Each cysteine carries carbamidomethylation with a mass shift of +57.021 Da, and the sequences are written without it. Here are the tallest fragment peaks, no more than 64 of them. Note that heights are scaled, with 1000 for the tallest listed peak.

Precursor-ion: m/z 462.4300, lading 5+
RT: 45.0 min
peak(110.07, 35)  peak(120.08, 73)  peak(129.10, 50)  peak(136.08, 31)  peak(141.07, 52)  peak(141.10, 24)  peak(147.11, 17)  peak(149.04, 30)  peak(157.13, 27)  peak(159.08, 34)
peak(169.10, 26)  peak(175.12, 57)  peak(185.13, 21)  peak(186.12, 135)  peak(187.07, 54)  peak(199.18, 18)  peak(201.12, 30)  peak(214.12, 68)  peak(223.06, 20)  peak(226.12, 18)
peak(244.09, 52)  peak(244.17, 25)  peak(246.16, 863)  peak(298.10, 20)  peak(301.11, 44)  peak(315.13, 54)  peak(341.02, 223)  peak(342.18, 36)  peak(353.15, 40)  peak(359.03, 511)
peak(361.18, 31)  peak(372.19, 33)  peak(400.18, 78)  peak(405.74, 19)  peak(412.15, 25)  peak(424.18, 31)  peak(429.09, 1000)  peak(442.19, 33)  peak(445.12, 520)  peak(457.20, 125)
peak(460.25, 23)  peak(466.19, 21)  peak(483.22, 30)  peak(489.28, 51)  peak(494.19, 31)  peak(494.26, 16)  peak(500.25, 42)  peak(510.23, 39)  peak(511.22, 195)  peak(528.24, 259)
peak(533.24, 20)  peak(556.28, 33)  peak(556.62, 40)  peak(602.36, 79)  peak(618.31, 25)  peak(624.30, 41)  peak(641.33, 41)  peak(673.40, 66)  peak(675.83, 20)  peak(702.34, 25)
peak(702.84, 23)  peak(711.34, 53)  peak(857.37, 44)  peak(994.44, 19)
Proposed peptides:
1) NVQDAIADAEQ(deam)RGEHALKDAR: 85%
2) NVQDAIADAEQRGEHALKDAR with an M+1 precursor: 15%
The 1 Da shift has two readings: isotope or deamidation.
Elemental formula: C94H154N32O36
Calculated monoisotopic mass: 2307.1203 Da
Organism: Homo sapiens
Observed mass: 2307.114 Da
Labelled peaks under the best match:
y_2	246.16
b_5	528.24
b_5-17	511.22
a_2	186.12
b_4	457.20
y_5	602.36
b_2	214.12
y_6	673.40
y_1	175.12
QDA internal	315.13
y_4	489.28
a_5	500.25
b_6	641.33
b_6-17	624.30
b_5-18	510.23
b_3	342.18
imm(H)	110.07
y_3	361.18
y_7(2+)	405.74

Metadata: This sample is of Homo sapiens origin. Enzyme used for proteolysis: trypsin. Precursor fragmentation: HCD.